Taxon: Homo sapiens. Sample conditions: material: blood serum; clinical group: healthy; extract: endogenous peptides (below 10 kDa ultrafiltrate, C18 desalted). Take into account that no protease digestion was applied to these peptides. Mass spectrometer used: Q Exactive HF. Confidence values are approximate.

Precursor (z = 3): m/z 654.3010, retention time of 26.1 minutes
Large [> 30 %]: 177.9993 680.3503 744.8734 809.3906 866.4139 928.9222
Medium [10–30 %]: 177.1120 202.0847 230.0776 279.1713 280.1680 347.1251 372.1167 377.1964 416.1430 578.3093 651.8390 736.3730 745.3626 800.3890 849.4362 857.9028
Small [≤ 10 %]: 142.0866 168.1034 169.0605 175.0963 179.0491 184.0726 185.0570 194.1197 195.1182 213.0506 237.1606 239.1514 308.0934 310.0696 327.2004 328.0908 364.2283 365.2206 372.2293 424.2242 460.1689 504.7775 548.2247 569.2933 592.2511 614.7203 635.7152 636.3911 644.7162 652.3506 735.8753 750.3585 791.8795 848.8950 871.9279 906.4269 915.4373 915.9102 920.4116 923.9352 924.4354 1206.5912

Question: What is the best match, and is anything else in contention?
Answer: NDNEEGFFSARGHRPLD
Conf.: 99%

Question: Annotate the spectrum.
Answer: {"504.78": "y9++", "578.31": "y10++", "651.84": "y11++", "680.35": "y12++", "744.87": "y13++", "809.39": "y14++", "866.41": "y15++", "923.94": "y16++", "230.08": "b2", "857.90": "b15++", "569.29": "y10-H2O++", "735.88": "y13-H2O++", "800.39": "y14-H2O++", "213.05": "b2-NH3", "848.90": "b15-H2O++", "202.08": "a2", "736.37": "y13-H2O++ isotope", "924.44": "y16++ isotope"}

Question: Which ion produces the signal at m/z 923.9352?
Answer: m/z 923.9352 is y16++: the last 16 residues (DNEEGFFSARGHRPLD), charge 2+.

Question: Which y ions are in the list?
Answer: y9, y10, y11, y12, y13, y14, y15 and y16.

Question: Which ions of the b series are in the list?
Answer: b2 and b15.